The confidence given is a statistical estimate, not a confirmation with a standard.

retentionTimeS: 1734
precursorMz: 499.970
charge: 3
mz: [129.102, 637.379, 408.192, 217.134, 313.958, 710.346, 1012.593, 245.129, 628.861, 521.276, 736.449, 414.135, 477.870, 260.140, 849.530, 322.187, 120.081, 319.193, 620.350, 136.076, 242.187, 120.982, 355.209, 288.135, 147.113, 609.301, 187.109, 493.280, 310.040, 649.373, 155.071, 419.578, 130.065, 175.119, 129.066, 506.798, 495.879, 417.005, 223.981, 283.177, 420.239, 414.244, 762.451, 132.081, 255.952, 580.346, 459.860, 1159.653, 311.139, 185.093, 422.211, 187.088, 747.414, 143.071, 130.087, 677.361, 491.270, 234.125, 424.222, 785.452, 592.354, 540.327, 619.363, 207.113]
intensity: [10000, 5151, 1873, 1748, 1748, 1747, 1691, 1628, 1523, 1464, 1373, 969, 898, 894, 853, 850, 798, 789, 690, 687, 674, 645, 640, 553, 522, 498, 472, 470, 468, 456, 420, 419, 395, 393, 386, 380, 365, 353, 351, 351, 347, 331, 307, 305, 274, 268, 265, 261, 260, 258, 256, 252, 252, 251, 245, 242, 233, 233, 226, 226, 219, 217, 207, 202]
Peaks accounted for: [(147.11, "y1 +K"), (355.21, "y3 +HA"), (540.33, "y4 +K(+57.02)"), (637.38, "y5 +P"), (319.19, "y5 2+"), (736.45, "y6 +V"), (849.53, "y7 +L"), (1012.59, "y8 +Y"), (506.80, "y8 2+"), (1159.65, "y9 +F"), (580.35, "y9 2+"), (628.86, "y10 2+ +P"), (419.58, "y10 3+"), (242.19, "b2 +LK"), (649.37, "b5 +PFY"), (762.45, "b6 +L"), (129.10, "y1-H2O"), (130.09, "y1-NH3"), (620.35, "y5-NH3"), (408.19, "int PFY"), (420.24, "int PK(+57.02)H"), (424.22, "int FYL"), (491.27, "int PK(+57.02)HA"), (521.28, "int PFYL"), (120.08, "F immonium"), (136.08, "Y immonium")]
Possible sequences:
  LKPFYLVPK(+57.02)HAK	0.85
  anything else	0.15
Cleavages seen: 9 of 11
From protein: Cyclic GMP-AMP synthase (CGAS, Q8N884)
Order not fixed by the main ion series: L1-K2, H10-A11

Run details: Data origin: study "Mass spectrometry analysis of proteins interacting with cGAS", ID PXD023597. The sample was sourced from Homo sapiens. Recorded for this sample: strain: HEK293A; material: cell lysate immunoprecipitate; extract: S-protein agarose pull-down, SDS-PAGE gel slices, trypsin digest. Proteolytic enzyme: trypsin. Mass spectrometer: LTQ Orbitrap Elite. Fragmentation method: HCD.